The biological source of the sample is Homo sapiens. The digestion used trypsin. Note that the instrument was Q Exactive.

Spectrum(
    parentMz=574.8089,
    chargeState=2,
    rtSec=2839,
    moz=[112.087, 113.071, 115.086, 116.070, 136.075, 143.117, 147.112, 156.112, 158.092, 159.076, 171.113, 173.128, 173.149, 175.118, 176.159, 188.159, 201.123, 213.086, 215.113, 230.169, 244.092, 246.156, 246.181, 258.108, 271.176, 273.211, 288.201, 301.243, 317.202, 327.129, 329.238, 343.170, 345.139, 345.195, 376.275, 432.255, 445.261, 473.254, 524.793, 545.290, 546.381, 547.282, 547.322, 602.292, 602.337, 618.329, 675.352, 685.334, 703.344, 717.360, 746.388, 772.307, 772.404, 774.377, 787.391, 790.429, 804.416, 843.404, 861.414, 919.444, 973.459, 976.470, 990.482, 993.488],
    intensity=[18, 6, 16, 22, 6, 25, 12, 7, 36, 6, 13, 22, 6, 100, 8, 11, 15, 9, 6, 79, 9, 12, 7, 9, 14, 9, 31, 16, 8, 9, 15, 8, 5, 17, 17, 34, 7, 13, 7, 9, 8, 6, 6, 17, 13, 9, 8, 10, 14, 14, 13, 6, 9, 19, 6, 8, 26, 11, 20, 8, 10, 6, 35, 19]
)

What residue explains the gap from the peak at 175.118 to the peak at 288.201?
A residue mass of 113.084, that of leucine or isoleucine (L/I), matches the observed gap of 113.083.

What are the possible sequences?
[+229.1629]-DQETASLR (prob. 99%)

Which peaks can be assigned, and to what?
- 175.12: y1
- 288.20: y2
- 547.32: y5
- 804.42: y7
- 345.20: b1
- 473.25: b2
- 602.29: b3
- 703.34: b4
- 774.38: b5
- 861.41: b6
- 158.09: y1-NH3
- 271.18: y2-NH3
- 787.39: y7-NH3
- 685.33: b4-H2O
- 843.40: b6-H2O
- 317.20: a1
- 445.26: a2
- 675.35: a4
- 746.39: a5
- 112.09: immonium R-NH3
- 230.17: tag ion

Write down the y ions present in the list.
y1, y2, y5 and y7.

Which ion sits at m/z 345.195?
The peak at m/z 345.195 is assigned to b1, which represents the first residue (D), charge 1+.

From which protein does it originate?
RNA-binding protein 41 (RBM41, Q96IZ5), residues 79 to 86.